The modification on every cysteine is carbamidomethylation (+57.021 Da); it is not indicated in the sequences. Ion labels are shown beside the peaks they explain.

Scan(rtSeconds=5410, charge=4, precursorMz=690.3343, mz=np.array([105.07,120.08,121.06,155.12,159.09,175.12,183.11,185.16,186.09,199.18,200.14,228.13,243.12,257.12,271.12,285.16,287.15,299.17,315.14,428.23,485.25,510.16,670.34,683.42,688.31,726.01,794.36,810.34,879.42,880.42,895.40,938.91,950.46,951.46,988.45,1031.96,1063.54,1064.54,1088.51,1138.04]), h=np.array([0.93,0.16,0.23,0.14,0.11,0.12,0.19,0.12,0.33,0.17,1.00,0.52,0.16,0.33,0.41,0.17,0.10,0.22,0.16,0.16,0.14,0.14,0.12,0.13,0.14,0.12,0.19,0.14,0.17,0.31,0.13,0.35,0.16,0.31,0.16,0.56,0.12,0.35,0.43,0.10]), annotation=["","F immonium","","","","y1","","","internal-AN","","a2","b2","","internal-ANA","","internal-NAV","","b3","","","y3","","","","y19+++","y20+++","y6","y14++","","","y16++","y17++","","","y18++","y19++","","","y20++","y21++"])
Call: NLANAVISVSGINHDVTSGDHGDYFR
How sure: 90%
Competing matches: n/a
Mods: none
Chemical formula: C118H180N36O41
Intensity explained: 53%

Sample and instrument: Sample from Homo sapiens. Conditions of this sample: extract: depleted plasma, basic reversed-phase peptide fraction; fraction: 4. Fragmentation: HCD.